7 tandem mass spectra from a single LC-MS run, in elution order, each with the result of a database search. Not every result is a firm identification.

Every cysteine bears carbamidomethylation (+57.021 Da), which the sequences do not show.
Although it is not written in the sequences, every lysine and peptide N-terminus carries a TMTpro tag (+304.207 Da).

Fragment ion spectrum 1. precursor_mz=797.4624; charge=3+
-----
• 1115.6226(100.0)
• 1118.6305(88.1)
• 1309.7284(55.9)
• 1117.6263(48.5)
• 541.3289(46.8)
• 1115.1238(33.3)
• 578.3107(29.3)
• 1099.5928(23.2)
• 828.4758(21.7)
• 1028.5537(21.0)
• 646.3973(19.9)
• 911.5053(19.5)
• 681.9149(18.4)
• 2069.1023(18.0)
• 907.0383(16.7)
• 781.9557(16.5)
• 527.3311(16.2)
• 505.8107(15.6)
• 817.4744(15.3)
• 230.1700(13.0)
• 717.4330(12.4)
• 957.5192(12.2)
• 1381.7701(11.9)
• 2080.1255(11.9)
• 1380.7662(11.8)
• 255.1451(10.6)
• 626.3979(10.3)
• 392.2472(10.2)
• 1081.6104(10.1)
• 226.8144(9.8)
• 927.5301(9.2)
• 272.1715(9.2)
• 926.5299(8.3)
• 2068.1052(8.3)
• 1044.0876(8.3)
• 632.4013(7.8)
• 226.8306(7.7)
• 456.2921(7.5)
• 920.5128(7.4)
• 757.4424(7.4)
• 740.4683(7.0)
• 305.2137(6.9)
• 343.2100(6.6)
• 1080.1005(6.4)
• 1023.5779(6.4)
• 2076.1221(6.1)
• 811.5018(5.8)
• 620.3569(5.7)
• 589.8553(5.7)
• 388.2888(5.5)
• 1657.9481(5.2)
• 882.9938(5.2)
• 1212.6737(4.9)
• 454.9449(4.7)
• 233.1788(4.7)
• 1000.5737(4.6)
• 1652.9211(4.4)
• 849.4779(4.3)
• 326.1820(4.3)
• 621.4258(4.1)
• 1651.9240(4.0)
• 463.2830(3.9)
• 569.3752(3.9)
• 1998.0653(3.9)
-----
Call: SADKAPLAAEAMGIIAPR (confidence 99%)
PTMs: only the fixed ones
Calculated monoisotopic mass: 2389.3648 Da
Annotation:
m/z 272.1715: y2
m/z 343.2100: y3
m/z 456.2921: y4
m/z 569.3752: y5
m/z 626.3979: y6
m/z 757.4424: y7
m/z 828.4758: y8
m/z 957.5192: y9
m/z 1028.5537: y10
m/z 1099.5928: y11
m/z 1212.6737: y12
m/z 1309.7284: y13
m/z 1380.7662: y14
m/z 907.0383: y15(2+)
m/z 392.2472: b1
m/z 463.2830: b2
m/z 578.3107: b3
m/z 505.8107: b4(2+)
m/z 541.3289: b5(2+)
m/z 589.8553: b6(2+)
m/z 646.3973: b7(2+)
m/z 681.9149: b8(2+)
m/z 717.4330: b9(2+)
m/z 781.9557: b10(2+)
m/z 817.4744: b11(2+)
m/z 882.9938: b12(2+)
m/z 911.5053: b13(2+)
m/z 255.1451: y2-NH3
m/z 326.1820: y3-NH3
m/z 305.2137: whole tag
m/z 1381.7701: y14 M+1

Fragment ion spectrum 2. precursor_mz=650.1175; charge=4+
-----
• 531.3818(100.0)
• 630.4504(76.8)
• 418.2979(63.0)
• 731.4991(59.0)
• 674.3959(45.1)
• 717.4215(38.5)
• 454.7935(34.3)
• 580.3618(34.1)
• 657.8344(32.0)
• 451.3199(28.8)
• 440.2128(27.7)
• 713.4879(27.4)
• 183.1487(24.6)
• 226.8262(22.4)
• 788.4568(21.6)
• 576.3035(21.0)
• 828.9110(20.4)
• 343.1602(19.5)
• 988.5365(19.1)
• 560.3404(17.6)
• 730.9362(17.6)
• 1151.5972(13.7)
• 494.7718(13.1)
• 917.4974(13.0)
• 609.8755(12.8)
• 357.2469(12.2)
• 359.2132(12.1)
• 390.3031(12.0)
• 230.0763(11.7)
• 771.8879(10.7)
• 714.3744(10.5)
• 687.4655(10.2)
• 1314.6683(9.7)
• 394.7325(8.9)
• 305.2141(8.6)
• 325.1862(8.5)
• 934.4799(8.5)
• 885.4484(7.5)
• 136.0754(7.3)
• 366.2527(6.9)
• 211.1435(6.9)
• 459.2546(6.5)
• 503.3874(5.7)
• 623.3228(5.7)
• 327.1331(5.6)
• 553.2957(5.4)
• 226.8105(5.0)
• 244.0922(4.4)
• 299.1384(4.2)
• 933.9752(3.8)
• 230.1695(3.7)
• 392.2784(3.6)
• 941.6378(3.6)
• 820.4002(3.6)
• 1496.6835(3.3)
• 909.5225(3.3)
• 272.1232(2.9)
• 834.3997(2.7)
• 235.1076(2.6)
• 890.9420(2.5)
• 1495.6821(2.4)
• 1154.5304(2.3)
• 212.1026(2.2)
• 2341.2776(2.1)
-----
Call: IIVTPINDIYYAEAHEK (confidence 99%)
PTMs: only the fixed ones
Calculated monoisotopic mass: 2596.4398 Da
Annotation:
m/z 451.3199: y1
m/z 580.3618: y2
m/z 717.4215: y3
m/z 359.2132: y3(2+)
m/z 788.4568: y4
m/z 394.7325: y4(2+)
m/z 917.4974: y5
m/z 459.2546: y5(2+)
m/z 988.5365: y6
m/z 494.7718: y6(2+)
m/z 1151.5972: y7
m/z 576.3035: y7(2+)
m/z 1314.6683: y8
m/z 657.8344: y8(2+)
m/z 714.3744: y9(2+)
m/z 771.8879: y10(2+)
m/z 828.9110: y11(2+)
m/z 885.4484: y12(2+)
m/z 933.9752: y13(2+)
m/z 418.2979: b1
m/z 531.3818: b2
m/z 630.4504: b3
m/z 731.4991: b4
m/z 941.6378: b6
m/z 820.4002: y11-NH3(2+)
m/z 713.4879: b4-H2O
m/z 390.3031: a1
m/z 503.3874: a2
m/z 183.1487: int. PI-CO
m/z 211.1435: int. PI
m/z 230.0763: int. ND
m/z 235.1076: int. YA
m/z 272.1232: int. AEA
m/z 299.1384: int. YY-CO
m/z 325.1862: int. PIN
m/z 327.1331: int. YY
m/z 343.1602: int. IND
m/z 440.2128: int. PIND
m/z 553.2957: int. PINDI
m/z 136.0754: Imm-Y
m/z 305.2141: whole tag
m/z 934.4799: y13(2+) M+1

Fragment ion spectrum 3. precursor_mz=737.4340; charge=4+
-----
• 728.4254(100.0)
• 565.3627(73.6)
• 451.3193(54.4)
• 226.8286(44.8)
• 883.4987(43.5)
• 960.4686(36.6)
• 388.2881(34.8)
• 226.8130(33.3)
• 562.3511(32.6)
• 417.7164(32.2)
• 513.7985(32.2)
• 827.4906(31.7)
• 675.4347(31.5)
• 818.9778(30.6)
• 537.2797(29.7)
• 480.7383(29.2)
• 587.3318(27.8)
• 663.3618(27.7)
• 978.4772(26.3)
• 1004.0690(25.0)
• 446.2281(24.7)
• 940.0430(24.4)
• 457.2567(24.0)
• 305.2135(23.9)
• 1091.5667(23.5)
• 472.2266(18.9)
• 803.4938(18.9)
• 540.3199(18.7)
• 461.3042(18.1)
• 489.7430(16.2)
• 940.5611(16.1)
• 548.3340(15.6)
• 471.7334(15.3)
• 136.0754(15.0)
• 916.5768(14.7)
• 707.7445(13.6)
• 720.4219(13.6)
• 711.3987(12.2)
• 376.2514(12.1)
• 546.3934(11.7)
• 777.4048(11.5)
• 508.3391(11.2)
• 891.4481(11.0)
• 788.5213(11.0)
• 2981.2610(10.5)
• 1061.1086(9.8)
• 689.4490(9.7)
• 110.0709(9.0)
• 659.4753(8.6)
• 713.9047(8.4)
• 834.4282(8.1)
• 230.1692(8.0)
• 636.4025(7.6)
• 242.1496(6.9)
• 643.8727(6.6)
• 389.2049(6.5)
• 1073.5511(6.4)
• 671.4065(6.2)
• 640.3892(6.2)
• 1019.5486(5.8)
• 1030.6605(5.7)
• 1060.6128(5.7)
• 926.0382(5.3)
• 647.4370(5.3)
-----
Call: AATDNGGSLIKELQLVYNK (confidence 99%)
PTMs: only the fixed ones
Calculated monoisotopic mass: 2945.7008 Da
Annotation:
m/z 451.3193: y1
m/z 565.3627: y2
m/z 728.4254: y3
m/z 827.4906: y4
m/z 376.2514: b1
m/z 548.3340: b3
m/z 663.3618: b4
m/z 777.4048: b5
m/z 834.4282: b6
m/z 891.4481: b7
m/z 978.4772: b8
m/z 1091.5667: b9
m/z 818.9778: b11(2+)
m/z 883.4987: b12(2+)
m/z 940.0430: b13(2+)
m/z 1004.0690: b14(2+)
m/z 1060.6128: b15(2+)
m/z 711.3987: y3-NH3
m/z 960.4686: b8-H2O
m/z 1073.5511: b9-H2O
m/z 242.1496: int. LQ
m/z 546.3934: int. IK
m/z 562.3511: int. KE
m/z 659.4753: int. LIK
m/z 675.4347: int. IKE
m/z 788.5213: int. LIKE
m/z 803.4938: int. KELQ
m/z 136.0754: Imm-Y
m/z 305.2135: whole tag
m/z 1061.1086: b15(2+) M+1

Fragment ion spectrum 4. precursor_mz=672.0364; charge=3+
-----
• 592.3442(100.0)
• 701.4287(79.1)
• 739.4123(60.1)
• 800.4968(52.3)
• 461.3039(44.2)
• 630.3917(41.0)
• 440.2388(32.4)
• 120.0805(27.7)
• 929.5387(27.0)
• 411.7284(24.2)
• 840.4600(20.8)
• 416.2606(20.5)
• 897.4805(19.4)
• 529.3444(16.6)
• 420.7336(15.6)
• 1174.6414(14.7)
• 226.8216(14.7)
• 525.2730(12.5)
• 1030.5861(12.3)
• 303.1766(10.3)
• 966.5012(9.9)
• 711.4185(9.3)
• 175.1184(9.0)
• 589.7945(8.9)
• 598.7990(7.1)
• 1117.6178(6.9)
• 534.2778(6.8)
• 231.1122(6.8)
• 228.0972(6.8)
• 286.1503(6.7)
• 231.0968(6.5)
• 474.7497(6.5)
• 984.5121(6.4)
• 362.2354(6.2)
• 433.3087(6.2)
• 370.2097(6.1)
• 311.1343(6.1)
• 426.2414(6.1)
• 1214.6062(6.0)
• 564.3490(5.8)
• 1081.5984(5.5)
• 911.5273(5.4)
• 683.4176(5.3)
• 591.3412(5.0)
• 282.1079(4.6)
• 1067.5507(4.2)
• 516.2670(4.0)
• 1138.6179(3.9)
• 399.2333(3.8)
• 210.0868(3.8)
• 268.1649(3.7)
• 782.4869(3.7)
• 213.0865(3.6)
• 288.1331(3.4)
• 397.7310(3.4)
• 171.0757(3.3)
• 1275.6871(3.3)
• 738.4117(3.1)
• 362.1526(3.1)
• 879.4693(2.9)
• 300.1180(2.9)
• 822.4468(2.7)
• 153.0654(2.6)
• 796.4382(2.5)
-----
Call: GVMFTGSTEVATLLQR (confidence 99%)
PTMs: only the fixed ones
Calculated monoisotopic mass: 2013.0890 Da
Annotation:
m/z 175.1184: y1
m/z 303.1766: y2
m/z 416.2606: y3
m/z 529.3444: y4
m/z 630.3917: y5
m/z 701.4287: y6
m/z 800.4968: y7
m/z 929.5387: y8
m/z 1030.5861: y9
m/z 1117.6178: y10
m/z 1174.6414: y11
m/z 1275.6871: y12
m/z 362.2354: b1
m/z 461.3039: b2
m/z 592.3442: b3
m/z 739.4123: b4
m/z 840.4600: b5
m/z 897.4805: b6
m/z 984.5121: b7
m/z 1214.6062: b9
m/z 286.1503: y2-NH3
m/z 399.2333: y3-NH3
m/z 683.4176: y6-H2O
m/z 782.4869: y7-H2O
m/z 911.5273: y8-H2O
m/z 822.4468: b5-H2O
m/z 879.4693: b6-H2O
m/z 966.5012: b7-H2O
m/z 1067.5507: b8-H2O
m/z 433.3087: a2
m/z 564.3490: a3
m/z 711.4185: a4
m/z 213.0865: int. TE-H2O
m/z 231.0968: int. TE
m/z 120.0805: Imm-F

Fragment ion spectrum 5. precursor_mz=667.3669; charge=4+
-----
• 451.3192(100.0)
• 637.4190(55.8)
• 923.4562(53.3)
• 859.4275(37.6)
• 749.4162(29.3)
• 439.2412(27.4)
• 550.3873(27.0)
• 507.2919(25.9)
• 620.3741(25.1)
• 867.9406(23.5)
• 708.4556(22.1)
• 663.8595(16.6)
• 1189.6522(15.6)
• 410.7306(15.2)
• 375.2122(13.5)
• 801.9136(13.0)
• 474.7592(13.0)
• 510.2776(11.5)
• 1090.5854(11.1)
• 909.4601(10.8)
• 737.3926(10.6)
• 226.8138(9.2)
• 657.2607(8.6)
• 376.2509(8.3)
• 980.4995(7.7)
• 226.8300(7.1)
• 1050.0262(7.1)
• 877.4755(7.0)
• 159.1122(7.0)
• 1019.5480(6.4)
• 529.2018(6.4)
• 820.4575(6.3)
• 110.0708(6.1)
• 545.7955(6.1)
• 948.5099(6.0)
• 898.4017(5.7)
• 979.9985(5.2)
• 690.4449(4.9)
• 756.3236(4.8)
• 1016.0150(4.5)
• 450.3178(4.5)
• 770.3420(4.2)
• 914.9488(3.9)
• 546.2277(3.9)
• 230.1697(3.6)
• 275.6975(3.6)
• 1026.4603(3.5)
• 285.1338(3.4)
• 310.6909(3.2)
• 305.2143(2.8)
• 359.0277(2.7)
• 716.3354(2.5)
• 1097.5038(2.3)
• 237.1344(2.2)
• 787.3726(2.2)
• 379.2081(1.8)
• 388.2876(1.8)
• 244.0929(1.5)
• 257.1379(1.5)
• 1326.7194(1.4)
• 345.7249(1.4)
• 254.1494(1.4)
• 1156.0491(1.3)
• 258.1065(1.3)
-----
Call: AMIEAGAAAVHFEDQLASVK (confidence 99%)
PTMs: only the fixed ones
Calculated monoisotopic mass: 2665.4395 Da
Annotation:
m/z 451.3192: y1
m/z 550.3873: y2
m/z 275.6975: y2(2+)
m/z 637.4190: y3
m/z 708.4556: y4
m/z 376.2509: b1
m/z 507.2919: b2
m/z 620.3741: b3
m/z 749.4162: b4
m/z 820.4575: b5
m/z 877.4755: b6
m/z 948.5099: b7
m/z 1019.5480: b8
m/z 1090.5854: b9
m/z 1189.6522: b10
m/z 1326.7194: b11
m/z 663.8595: b11(2+)
m/z 737.3926: b12(2+)
m/z 801.9136: b13(2+)
m/z 859.4275: b14(2+)
m/z 923.4562: b15(2+)
m/z 979.9985: b16(2+)
m/z 690.4449: y4-H2O
m/z 345.7249: y4-H2O(2+)
m/z 914.9488: b15-NH3(2+)
m/z 1050.0262: b18-H2O(2+)
m/z 237.1344: int. VH
m/z 244.0929: int. DQ
m/z 257.1379: int. HF-CO
m/z 258.1065: int. EAG
m/z 285.1338: int. HF
m/z 379.2081: int. AAVH
m/z 529.2018: int. HFED
m/z 110.0708: Imm-H
m/z 305.2143: whole tag
m/z 980.4995: b16(2+) M+1

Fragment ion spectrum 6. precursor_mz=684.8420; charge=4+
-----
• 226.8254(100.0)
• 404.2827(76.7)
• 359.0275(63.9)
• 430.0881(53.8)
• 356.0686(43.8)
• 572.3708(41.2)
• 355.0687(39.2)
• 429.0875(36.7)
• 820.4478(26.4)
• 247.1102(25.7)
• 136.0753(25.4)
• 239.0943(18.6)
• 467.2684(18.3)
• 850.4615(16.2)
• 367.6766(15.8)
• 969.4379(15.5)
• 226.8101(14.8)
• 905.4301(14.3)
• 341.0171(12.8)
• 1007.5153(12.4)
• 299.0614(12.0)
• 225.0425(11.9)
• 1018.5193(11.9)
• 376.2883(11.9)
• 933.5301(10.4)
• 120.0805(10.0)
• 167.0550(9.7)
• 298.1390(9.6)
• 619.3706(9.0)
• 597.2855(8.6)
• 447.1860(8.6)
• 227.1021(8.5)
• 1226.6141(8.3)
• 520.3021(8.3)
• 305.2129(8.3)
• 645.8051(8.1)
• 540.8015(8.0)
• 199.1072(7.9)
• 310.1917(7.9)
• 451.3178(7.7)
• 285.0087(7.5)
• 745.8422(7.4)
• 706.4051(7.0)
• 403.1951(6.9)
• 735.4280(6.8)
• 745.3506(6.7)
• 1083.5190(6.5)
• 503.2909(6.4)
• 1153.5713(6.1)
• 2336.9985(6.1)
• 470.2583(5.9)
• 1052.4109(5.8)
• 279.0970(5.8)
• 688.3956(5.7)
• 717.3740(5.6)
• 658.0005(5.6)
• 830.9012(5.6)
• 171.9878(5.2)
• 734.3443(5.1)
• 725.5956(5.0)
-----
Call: VPAYDPEAVAEHAIGMMM[Oxidation]TLNR (confidence 35%); else VPAYDPEAVAEHAIGMM[Oxidation]MTLNR (confidence 30%); else VPAYDPEAVAEHAIGM[Oxidation]MMTLNR (confidence 30%)
These differ only in where the modification sits.
Annotation (top candidate):
m/z 503.2909: y4
m/z 969.4379: y8
m/z 1153.5713: y10
m/z 645.8051: y11(2+)
m/z 745.8422: y13(2+)
m/z 830.9012: y15(2+)
m/z 597.2855: y16(3+)
m/z 404.2827: b1
m/z 572.3708: b3
m/z 735.4280: b4
m/z 850.4615: b5
m/z 717.3740: y6-CH4SO
m/z 905.4301: y8-CH4SO
m/z 1018.5193: y9-CH4SO
m/z 1226.6141: y11-CH4SO
m/z 376.2883: a1
m/z 298.1390: int. PEA
m/z 447.1860: int. PAYD
m/z 136.0753: Imm-Y
m/z 305.2129: whole tag

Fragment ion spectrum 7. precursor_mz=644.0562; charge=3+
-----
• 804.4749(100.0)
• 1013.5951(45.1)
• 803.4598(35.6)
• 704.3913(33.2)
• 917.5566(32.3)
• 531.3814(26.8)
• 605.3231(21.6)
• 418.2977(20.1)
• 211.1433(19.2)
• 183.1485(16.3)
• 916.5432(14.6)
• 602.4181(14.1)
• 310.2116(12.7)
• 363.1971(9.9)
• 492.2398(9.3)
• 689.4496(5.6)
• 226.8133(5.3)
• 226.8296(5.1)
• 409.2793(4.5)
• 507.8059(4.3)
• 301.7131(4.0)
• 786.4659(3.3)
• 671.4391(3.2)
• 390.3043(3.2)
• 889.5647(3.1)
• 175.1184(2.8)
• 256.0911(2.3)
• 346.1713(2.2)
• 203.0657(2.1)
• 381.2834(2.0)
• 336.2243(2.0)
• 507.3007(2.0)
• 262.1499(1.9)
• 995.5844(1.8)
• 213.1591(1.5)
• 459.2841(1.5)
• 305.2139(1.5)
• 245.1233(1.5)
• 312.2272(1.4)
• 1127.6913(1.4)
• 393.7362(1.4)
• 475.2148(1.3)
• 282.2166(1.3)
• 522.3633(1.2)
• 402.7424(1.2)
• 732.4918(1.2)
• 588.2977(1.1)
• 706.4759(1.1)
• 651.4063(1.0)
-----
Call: LLASDIPLVVIETSR (confidence 99%)
PTMs: only the fixed ones
Calculated monoisotopic mass: 1929.1471 Da
Annotation:
m/z 175.1184: y1
m/z 262.1499: y2
m/z 363.1971: y3
m/z 492.2398: y4
m/z 605.3231: y5
m/z 704.3913: y6
m/z 803.4598: y7
m/z 916.5432: y8
m/z 1013.5951: y9
m/z 507.3007: y9(2+)
m/z 418.2977: b1
m/z 531.3814: b2
m/z 602.4181: b3
m/z 689.4496: b4
m/z 804.4749: b5
m/z 917.5566: b6
m/z 1127.6913: b8
m/z 245.1233: y2-NH3
m/z 346.1713: y3-NH3
m/z 475.2148: y4-NH3
m/z 588.2977: y5-NH3
m/z 995.5844: y9-H2O
m/z 671.4391: b4-H2O
m/z 786.4659: b5-H2O
m/z 390.3043: a1
m/z 889.5647: a6
m/z 183.1485: int. IP-CO
m/z 203.0657: int. SD
m/z 211.1433: int. IP
m/z 213.1591: int. LV
m/z 310.2116: int. PLV
m/z 312.2272: int. LVV
m/z 409.2793: int. PLVV
m/z 522.3633: int. PLVVI
m/z 651.4063: int. PLVVIE
m/z 305.2139: whole tag

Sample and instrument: enzyme=trypsin. Tandem mass spectra were obtained on Orbitrap Fusion Lumos.